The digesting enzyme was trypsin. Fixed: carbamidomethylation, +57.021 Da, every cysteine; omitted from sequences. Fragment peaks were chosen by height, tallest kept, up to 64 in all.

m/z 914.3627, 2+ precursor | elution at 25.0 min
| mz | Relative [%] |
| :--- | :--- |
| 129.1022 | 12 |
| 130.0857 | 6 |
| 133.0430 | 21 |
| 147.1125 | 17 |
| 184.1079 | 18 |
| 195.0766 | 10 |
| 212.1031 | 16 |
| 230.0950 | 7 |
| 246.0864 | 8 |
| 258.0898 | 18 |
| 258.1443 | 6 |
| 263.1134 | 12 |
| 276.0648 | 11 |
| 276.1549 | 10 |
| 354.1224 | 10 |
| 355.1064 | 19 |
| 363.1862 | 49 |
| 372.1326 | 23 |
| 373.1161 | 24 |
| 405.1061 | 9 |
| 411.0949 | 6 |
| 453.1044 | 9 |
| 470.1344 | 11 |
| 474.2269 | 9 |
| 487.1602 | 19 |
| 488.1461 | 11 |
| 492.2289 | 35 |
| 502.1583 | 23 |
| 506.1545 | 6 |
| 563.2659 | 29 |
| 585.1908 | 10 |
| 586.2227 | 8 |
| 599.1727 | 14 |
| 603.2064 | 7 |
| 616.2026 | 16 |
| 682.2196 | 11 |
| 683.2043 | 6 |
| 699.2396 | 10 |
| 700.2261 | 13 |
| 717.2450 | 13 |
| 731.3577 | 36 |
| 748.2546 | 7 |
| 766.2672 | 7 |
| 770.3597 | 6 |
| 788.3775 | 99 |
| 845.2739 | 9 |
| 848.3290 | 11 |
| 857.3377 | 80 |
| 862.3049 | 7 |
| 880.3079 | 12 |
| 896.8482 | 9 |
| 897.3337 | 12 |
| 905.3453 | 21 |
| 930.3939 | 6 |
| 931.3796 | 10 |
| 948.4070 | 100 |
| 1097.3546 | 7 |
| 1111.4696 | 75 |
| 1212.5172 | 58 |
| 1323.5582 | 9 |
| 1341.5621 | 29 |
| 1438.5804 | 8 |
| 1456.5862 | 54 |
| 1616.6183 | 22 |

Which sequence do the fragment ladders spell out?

Taking the precursor at m/z 914.3627 with its charge of 2+, we get a neutral mass of 1826.711 Da.

From a start of water plus a proton (19.018), the y ions read from the C-terminal end:
y1 147.1125: +128.0947 = K
y2 276.1549: +129.0424 = E
y3 363.1862: +87.0313 = S
y4 492.2289: +129.0427 = E
y5 563.2659: +71.0370 = A
y7 731.3577: +168.0918 = a gap (could be A + P, in either order)
y8 788.3775: +57.0198 = G
y9 948.4070: +160.0295 = C(+57.02)
y10 1111.4696: +163.0626 = Y
y11 1212.5172: +101.0476 = T
y12 1341.5621: +129.0449 = E
y13 1456.5862: +115.0241 = D
y14 1616.6183: +160.0321 = C(+57.02)
Going from the last y ion to the whole peptide (MH+): 211.10 = a gap (could be N + P, in either order)

Beginning at a proton (1.007), read the b ions from the N-terminus:
b2 212.1031: +211.0958 = a gap (could be N + P, in either order)
b3 372.1326: +160.0295 = C(+57.02)
b4 487.1602: +115.0276 = D
b5 616.2026: +129.0424 = E
b6 717.2450: +101.0424 = T
b7 880.3079: +163.0629 = Y
b9 1097.3546: +217.0467 = a gap (could be C(+57.02) + G, in either order)

What the steps support is (211.0958 Da)CDETYCG(168.0918 Da)AESEK; they leave the rest open.

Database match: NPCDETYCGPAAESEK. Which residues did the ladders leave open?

211.0958 = NP (calculated 211.096)
168.0918 = PA (calculated 168.090)
Peptide mass: 1826.709 Da (calculated).

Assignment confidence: 99%
Assignments: 147.1125 y1, 276.1549 y2, 363.1862 y3, 492.2289 y4, 563.2659 y5, 731.3577 y7, 788.3775 y8, 948.4070 y9, 1111.4696 y10, 1212.5172 y11, 1341.5621 y12, 1456.5862 y13, 1616.6183 y14, 857.3377 y15++, 212.1031 b2, 372.1326 b3, 487.1602 b4, 616.2026 b5, 717.2450 b6, 880.3079 b7, 1097.3546 b9, 129.1022 y1-H2O, 130.0857 y1-NH3, 258.1443 y2-H2O, 770.3597 y8-H2O, 930.3939 y9-H2O, 931.3796 y9-NH3, 1323.5582 y12-H2O, 1438.5804 y13-H2O, 848.3290 y15-H2O++, 195.0766 b2-NH3, 354.1224 b3-H2O, 355.1064 b3-NH3, 470.1344 b4-NH3, 599.1727 b5-NH3, 699.2396 b6-H2O, 700.2261 b6-NH3, 862.3049 b7-H2O, 184.1079 a2, 230.0950 internal-PC-CO, 258.0898 internal-PC, 276.0648 internal-CD, 373.1161 internal-PCD, 405.1061 internal-CDE, 502.1583 internal-PCDE, 506.1545 internal-CDET, 603.2064 internal-PCDET, 766.2672 internal-PCDETY, 133.0430 imm. C(cam)